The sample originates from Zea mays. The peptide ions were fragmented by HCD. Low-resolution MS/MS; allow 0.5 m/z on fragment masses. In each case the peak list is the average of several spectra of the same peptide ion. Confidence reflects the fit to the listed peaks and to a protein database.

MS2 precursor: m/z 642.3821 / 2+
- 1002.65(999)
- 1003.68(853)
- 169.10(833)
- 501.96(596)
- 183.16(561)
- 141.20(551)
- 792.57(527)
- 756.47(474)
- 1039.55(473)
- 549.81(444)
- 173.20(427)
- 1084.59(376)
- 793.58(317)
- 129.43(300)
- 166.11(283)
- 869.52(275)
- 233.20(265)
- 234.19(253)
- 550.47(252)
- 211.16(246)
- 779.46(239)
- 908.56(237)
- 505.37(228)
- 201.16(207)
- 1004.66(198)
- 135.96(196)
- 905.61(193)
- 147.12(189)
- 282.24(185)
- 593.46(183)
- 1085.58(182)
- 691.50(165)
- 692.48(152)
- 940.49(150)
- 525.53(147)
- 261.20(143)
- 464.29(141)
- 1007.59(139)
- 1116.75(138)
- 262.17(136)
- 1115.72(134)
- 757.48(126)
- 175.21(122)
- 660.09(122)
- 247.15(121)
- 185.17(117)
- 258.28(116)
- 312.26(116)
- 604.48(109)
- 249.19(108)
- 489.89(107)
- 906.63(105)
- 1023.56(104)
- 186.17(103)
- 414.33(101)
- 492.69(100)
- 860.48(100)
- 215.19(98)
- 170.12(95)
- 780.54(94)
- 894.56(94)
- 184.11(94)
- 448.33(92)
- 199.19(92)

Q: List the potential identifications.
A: APLPITSVGTLSK [secure]

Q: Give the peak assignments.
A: {"141.20": "a2", "147.12": "y1", "169.10": "b2", "234.19": "y2", "282.24": "b3", "448.33": "y4", "464.29": "a5", "501.96": "y10 2+", "505.37": "y5", "593.46": "b6", "604.48": "y6", "691.50": "y7", "779.46": "b8", "780.54": "b8 isotope", "792.57": "y8", "793.58": "y8 isotope", "905.61": "y9", "906.63": "y9 isotope", "1002.65": "y10", "1115.72": "y11"}

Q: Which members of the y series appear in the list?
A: y1, y2, y4, y5, y6, y7, y8, y9, y10 and y11.

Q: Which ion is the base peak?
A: The signal at m/z 1002.65 is annotated y10: the last 10 residues (PITSVGTLSK), charge 1+.

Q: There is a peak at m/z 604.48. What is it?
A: m/z 604.48 is y6: the last 6 residues (VGTLSK), charge 1+.